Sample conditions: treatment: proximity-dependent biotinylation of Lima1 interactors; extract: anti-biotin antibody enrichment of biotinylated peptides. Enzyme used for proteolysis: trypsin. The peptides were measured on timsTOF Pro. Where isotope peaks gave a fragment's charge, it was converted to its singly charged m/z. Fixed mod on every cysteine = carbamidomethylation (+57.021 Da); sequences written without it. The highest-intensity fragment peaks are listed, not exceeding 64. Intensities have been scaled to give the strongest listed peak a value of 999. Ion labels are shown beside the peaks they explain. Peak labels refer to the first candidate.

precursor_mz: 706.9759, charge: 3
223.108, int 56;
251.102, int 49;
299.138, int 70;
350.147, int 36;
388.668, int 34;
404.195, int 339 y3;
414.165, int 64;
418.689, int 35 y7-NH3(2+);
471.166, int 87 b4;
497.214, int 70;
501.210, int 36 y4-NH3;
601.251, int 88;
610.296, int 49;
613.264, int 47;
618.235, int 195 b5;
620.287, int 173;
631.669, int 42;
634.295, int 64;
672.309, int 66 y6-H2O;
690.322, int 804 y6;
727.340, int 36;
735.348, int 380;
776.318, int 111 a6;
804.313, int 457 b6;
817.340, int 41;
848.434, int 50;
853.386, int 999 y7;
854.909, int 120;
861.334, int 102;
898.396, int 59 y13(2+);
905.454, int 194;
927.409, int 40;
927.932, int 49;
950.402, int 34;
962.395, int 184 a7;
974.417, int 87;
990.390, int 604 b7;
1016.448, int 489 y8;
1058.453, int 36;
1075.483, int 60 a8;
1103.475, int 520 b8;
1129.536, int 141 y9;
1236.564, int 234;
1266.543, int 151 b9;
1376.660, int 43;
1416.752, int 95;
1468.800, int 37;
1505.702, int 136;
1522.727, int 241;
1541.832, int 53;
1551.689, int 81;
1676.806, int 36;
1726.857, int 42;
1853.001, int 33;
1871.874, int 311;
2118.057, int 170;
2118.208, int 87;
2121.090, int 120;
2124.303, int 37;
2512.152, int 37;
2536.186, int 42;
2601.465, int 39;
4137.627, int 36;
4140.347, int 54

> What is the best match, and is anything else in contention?
DAHM(ox)FWWLYYATNPCK
Reliability: secure, 99%
Runners-up: none found

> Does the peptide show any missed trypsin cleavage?
Count: 0.

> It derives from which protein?
Retinoid-inducible serine carboxypeptidase (Scpep1, Q920A5), residues 48 to 63.